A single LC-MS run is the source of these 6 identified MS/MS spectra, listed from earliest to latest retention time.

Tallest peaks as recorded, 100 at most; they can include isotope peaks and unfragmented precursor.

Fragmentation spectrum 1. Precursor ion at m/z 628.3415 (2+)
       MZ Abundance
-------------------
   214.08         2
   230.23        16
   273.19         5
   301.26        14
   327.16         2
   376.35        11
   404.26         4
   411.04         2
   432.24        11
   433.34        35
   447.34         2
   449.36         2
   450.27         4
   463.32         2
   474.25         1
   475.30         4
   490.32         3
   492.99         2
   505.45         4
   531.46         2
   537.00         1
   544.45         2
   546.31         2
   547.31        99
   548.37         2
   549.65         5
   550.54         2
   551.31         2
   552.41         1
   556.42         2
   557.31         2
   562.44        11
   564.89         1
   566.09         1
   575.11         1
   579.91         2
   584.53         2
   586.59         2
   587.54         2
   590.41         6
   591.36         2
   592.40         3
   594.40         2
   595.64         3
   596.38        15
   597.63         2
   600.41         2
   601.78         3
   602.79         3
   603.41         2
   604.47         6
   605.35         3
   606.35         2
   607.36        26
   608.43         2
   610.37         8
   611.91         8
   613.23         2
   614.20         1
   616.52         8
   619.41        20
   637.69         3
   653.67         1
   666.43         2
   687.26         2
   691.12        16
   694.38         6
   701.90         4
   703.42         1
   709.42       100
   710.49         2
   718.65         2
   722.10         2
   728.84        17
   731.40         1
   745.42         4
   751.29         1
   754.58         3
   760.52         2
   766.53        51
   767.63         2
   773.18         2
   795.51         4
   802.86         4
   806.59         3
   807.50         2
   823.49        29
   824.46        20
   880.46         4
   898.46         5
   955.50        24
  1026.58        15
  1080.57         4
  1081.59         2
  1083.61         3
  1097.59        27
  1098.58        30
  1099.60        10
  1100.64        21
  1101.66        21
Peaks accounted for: 376.35 = y1 +K(+229.16) | 433.34 = y2 +G | 562.44 = y3 +E | 709.42 = y4 +F | 824.46 = y5 +D | 955.50 = y6 +M | 301.26 = b1 +(+229.16)-A | 432.24 = b2 +M | 547.31 = b3 +D | 694.38 = b4 +F | 823.49 = b5 +E | 880.46 = b6 +G | 273.19 = a1 | 404.26 = a2 | 666.43 = a4 | 619.41 = prec-H2O^2 | 548.37 = b3 isotope | 710.49 = y4 isotope
Best match: (+229.16)-AMDFEGK(+229.16) [confident, 99%]
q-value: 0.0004

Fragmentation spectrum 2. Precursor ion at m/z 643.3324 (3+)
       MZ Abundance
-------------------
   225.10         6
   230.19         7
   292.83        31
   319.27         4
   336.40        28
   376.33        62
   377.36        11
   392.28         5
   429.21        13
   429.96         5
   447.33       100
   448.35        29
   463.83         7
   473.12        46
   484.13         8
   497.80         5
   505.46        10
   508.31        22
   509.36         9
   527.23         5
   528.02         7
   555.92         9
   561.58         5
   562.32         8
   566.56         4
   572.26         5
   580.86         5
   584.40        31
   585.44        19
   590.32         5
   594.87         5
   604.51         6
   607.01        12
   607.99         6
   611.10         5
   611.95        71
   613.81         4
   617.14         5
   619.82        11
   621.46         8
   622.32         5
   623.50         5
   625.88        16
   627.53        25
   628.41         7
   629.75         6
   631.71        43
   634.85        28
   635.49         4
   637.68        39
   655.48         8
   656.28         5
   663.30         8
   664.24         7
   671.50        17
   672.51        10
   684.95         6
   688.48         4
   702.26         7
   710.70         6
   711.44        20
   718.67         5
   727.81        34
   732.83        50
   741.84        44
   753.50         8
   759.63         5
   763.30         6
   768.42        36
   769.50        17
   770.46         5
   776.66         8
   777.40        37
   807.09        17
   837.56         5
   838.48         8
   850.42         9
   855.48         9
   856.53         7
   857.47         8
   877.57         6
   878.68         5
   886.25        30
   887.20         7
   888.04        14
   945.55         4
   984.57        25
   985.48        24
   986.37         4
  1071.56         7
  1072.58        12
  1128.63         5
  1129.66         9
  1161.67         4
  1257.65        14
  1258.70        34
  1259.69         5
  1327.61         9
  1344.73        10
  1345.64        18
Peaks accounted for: 376.33 = y1 +K(+229.16) | 447.33 = y2 +A | 584.40 = y3 +H | 292.83 = y3^2 | 671.50 = y4 +S | 336.40 = y4^2 | 857.47 = y6 +GE | 429.21 = y6^2 | 473.12 = y7^2 +S | 580.86 = y9^2 +SE | 508.31 = b2 +(+229.16)-YD | 655.48 = b3 +F | 855.48 = b5 +LS | 984.57 = b6 +E | 1071.56 = b7 +S | 1128.63 = b8 +G | 1257.65 = b9 +E | 1344.73 = b10 +S | 741.84 = b11^2 +H | 463.83 = y7-H2O^2 | 837.56 = b5-H2O | 555.92 = b8-H2O^2 | 768.42 = b4 or y12^2 | 377.36 = y1 isotope | 448.35 = y2 isotope | 509.36 = b2 isotope
Best match: (+229.16)-YDFLSESGESHAK(+229.16) [confident, 99%]
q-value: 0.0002

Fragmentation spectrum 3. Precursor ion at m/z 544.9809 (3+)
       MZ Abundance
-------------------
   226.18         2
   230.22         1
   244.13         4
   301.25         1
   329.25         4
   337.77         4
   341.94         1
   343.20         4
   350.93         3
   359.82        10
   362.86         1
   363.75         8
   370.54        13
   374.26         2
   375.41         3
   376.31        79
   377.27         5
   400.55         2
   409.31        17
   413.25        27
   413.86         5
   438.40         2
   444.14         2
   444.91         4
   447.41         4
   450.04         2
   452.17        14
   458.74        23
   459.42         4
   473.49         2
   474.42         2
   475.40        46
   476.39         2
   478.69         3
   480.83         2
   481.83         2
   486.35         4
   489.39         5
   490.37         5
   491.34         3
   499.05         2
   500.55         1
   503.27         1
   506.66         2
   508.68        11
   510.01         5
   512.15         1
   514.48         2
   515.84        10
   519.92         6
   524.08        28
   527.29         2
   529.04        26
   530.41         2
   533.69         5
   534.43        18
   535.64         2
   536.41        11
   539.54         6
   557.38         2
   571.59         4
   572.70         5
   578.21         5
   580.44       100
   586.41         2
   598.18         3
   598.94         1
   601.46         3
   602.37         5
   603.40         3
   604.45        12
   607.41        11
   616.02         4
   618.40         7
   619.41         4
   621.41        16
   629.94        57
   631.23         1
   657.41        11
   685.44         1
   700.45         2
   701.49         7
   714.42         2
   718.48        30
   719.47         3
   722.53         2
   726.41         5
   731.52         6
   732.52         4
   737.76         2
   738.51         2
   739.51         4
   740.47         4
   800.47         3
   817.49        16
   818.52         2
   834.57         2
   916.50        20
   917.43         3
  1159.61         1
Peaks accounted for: 376.31 = y1 +K(+229.16) | 618.40 = y3 +QN | 731.52 = y4 +L | 580.44 = y7^2 +QHY | 602.37 = b3 +(+229.16)-MLQ | 739.51 = b4 +H | 370.54 = b4^2 | 452.17 = b5^2 +Y | 508.68 = b6^2 +L | 377.27 = y1 isotope | 619.41 = y3 isotope
Best match: (+229.16)-MLQHYLQNK(+229.16) [fairly confident, 95%]
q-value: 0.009

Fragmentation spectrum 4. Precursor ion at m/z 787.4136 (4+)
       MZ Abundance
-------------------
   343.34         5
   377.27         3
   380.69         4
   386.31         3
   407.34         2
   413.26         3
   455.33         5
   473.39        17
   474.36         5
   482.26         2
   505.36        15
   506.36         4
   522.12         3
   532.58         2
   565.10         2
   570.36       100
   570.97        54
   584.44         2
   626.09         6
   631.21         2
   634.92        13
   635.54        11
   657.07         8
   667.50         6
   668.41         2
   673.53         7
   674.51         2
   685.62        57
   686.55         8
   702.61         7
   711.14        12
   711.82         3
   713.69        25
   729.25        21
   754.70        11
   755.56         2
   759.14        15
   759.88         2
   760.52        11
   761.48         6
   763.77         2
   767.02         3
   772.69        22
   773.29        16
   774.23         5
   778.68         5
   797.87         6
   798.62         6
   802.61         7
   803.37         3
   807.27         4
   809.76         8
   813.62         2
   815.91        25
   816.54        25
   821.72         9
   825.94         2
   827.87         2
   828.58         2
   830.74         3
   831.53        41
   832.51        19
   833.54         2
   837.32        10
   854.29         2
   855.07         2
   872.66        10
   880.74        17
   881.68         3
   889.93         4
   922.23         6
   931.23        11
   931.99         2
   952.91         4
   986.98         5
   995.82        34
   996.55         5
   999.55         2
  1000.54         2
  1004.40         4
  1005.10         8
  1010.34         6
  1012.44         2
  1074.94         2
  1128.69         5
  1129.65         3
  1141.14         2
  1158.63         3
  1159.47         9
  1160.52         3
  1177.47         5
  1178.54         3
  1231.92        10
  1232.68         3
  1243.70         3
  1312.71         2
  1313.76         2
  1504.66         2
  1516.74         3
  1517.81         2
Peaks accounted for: 473.39 = y2 +PK(+229.16) | 343.34 = y4^2 +PD | 634.92 = y7^2 +EPK(+229.16) | 729.25 = y9^2 +ST | 772.69 = y10^2 +S | 815.91 = y11^2 +S | 872.66 = y12^2 +I | 1158.63 = y17^2 | 377.27 = b1 +(+229.16)-F | 505.36 = b2 +Q | 673.53 = b4 +PA | 760.52 = b5 +S | 831.53 = b6 +A | 999.55 = b8 +PA | 1128.69 = b9 +E | 1243.70 = b10 +D | 1516.74 = b12 +C(+57.02)I | 759.14 = b12^2 | 802.61 = b13^2 +S | 1231.92 = b19^2 | 455.33 = y2-H2O | 667.50 = y4-H2O | 880.74 = b15-H2O^2 | 931.23 = b16-H2O^2 | 995.82 = b17-H2O^2 | 570.36 = y6^2 or y3-H2O | 685.62 = y8^2 or y4 | 474.36 = y2 isotope | 506.36 = b2 isotope | 668.41 = y4-H2O isotope | 674.51 = b4 isotope | 761.48 = b5 isotope | 832.51 = b6 isotope | 1129.65 = b9 isotope | 1517.81 = b12 isotope
Best match: (+229.16)-FQPASAPAEDC(+57.02)ISSSTEPK(+229.16)PDPK(+229.16) [confident, 99%]
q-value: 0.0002

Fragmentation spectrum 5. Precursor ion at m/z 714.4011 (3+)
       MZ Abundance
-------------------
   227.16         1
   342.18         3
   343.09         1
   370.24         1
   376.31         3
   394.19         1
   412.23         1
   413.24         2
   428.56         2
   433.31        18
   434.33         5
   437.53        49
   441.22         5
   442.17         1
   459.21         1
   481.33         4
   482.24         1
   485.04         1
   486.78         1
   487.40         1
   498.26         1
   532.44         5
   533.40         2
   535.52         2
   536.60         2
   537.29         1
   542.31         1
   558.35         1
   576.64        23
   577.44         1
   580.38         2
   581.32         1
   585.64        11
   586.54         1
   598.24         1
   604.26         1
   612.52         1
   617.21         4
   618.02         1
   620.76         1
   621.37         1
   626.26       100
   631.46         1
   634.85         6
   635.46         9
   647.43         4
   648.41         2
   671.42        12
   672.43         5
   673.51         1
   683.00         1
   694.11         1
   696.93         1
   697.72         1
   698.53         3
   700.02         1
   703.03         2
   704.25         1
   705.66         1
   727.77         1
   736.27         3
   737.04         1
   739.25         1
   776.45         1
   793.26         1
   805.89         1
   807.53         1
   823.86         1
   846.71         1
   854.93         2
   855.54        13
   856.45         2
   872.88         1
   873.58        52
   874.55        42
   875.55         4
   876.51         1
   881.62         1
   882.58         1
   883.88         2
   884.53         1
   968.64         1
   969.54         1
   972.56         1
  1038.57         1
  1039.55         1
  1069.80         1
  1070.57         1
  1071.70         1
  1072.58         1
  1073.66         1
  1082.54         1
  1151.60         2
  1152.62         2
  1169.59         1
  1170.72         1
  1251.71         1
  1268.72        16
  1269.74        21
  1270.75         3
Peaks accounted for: 376.31 = y1 +K(+229.16) | 433.31 = y2 +G | 532.44 = y3 +V | 647.43 = y4 +D | 873.58 = y6 +PE | 437.53 = y6^2 | 736.27 = y12^2 | 671.42 = b4 | 585.64 = b9^2 | 1268.72 = b10 +V | 634.85 = b10^2 | 854.93 = b14^2 | 441.22 = b2-H2O | 1152.62 = b9-NH3 | 576.64 = b9-H2O^2 | 626.26 = b10-H2O^2 | 434.33 = y2 isotope | 442.17 = b2-H2O isotope | 533.40 = y3 isotope | 648.41 = y4 isotope | 672.43 = b4 isotope
Best match: (+229.16)-NDVLPLSNSVPEDVGK(+229.16) [confident, 99%]
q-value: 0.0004

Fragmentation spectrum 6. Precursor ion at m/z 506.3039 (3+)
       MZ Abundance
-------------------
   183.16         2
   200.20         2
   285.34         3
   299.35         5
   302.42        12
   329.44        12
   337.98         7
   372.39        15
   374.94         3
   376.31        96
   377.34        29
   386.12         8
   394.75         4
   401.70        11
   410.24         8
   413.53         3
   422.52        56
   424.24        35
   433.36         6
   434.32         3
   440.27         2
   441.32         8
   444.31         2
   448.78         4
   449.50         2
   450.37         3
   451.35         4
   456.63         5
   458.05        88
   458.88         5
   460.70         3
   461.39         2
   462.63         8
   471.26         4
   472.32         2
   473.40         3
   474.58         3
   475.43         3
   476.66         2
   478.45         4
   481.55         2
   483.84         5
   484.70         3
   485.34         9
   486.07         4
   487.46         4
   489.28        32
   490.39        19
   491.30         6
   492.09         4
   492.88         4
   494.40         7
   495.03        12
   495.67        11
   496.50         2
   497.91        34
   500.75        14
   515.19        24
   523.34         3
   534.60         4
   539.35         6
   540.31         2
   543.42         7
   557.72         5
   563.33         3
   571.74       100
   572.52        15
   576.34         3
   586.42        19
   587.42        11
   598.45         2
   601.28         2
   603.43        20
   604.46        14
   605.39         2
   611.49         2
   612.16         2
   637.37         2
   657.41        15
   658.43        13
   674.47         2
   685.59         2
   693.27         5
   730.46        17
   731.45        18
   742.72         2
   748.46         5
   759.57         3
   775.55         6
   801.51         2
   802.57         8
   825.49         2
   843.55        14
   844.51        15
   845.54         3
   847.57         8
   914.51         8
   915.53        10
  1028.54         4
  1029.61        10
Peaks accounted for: 376.31 = y1 +K(+229.16) | 489.28 = y2 +L | 603.43 = y3 +N | 302.42 = y3^2 | 674.47 = y4 +A | 601.28 = b3 +(+229.16)-LEE | 730.46 = b4 +E | 843.55 = b5 +L | 422.52 = b5^2 | 914.51 = b6 +A | 458.05 = b6^2 | 1028.54 = b7 +N | 571.74 = b8^2 +L | 586.42 = y3-NH3 | 657.41 = y4-NH3 | 444.31 = a2 | 377.34 = y1 isotope
Best match: (+229.16)-LEEELANLK(+229.16) [confident, 99%]
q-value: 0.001

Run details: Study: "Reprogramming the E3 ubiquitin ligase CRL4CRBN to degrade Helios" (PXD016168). Species of origin: Homo sapiens. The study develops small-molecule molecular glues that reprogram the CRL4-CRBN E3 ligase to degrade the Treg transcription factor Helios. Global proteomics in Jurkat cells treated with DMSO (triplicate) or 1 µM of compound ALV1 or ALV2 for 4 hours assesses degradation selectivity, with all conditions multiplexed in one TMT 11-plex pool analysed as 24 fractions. Recorded for this sample: run type: fraction series; strain: Jurkat; material: cells; health: T-cell acute lymphoblastic leukemia cell line; time: 4 hours; tmt channels: vehicle (DMSO) x3, ALV1 1 µM, ALV2 1 µM; fraction: 23. The digest was prepared with trypsin. The peptide ions were fragmented by CID; the mass spectrometer was Orbitrap Fusion Lumos. MS2 resolution: low (0.5 m/z tolerance).